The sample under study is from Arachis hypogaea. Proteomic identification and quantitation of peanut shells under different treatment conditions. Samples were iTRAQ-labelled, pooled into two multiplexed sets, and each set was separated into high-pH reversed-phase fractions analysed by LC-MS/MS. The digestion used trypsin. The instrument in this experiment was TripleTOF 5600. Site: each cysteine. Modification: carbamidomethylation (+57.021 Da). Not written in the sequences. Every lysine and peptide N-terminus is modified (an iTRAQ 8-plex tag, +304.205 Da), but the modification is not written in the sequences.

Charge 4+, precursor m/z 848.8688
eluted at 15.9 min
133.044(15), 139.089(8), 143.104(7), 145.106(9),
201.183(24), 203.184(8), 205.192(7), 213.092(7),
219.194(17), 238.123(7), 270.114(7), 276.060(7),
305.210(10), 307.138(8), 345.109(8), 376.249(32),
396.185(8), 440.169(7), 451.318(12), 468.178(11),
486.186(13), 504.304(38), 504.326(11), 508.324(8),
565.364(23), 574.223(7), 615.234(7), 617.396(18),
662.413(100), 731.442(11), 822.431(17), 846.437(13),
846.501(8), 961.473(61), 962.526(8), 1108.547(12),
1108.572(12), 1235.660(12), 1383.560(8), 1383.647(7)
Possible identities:
- AQLNDDFCDCPDGTDEPGTSACPGGK: good, 90%
Modified residues: only the fixed ones; Matched intensity: 61%; Backbone bonds with an ion: 11 of 25; Order taken from the database: C8-E16, P17-A21
Interpreted peaks: 451.318 = y1; 565.364 = y3; 662.413 = y4; 822.431 = y5; 1235.660 = y10; 376.249 = b1; 504.304 = b2; 617.396 = b3; 731.442 = b4; 961.473 = b6; 1108.547 = b7; 486.186 = internal PDGTD; 133.044 = Imm-C(cam); 305.210 = intact tag